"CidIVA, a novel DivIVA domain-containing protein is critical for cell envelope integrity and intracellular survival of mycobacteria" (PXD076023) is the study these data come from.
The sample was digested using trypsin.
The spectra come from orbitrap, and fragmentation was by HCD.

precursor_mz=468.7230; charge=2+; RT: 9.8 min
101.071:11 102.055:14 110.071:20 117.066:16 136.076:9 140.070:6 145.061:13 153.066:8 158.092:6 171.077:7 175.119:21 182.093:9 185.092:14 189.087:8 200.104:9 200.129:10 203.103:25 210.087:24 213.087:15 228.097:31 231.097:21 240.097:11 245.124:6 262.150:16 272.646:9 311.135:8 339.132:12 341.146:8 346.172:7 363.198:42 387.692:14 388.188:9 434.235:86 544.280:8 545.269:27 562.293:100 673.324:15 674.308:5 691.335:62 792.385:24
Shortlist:
- GSTEQATSR (confidence 99%)
Modifications: none; Monoisotopic mass: 935.4308 Da; Precursor error: +0.7 ppm; Backbone bonds with an ion: 7 of 8; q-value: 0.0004; Neutral mass: 935.431 Da
Annotated peaks:
562.293,y5
434.235,y4
691.335,y6
363.198,y3
228.097,b3-H2O
545.269,y5-NH3
203.103,int. TE-CO
792.385,y7
175.119,y1
231.097,int. TE
262.150,y2
117.066,a2
213.087,int. TE-H2O
673.324,y6-H2O
102.055,imm. E
387.692,y7-H2O^2+
145.061,b2
101.071,imm. Q
272.646,y5-H2O^2+
200.104,int. QA
544.280,y5-H2O
189.087,int. ST
171.077,int. ST-H2O
346.172,y6^2+
245.124,y2-NH3
158.092,y1-NH3
674.308,y6-NH3